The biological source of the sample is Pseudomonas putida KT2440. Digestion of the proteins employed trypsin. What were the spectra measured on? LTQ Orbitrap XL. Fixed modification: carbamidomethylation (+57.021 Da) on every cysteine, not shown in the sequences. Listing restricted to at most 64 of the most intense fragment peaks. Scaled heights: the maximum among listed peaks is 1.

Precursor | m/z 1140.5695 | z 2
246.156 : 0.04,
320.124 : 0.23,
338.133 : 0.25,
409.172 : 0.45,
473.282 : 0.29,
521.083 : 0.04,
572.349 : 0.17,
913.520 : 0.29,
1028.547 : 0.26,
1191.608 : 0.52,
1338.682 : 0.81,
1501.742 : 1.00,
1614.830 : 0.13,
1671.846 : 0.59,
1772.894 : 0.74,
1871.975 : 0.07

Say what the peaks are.
246.156,y2
320.124,b3-H2O
338.133,b3
409.172,b4
473.282,y4
572.349,y5
913.520,y8
1028.547,y9
1191.608,y10
1338.682,y11
1501.742,y12
1614.830,y13
1671.846,y14
1772.894,y15
1871.975,y16

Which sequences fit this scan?
SSYAVTGLYFYDNQVVNLAR
Confidence: 99%
Other possibilities: none in contention

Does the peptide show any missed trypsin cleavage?
No missed cleavages.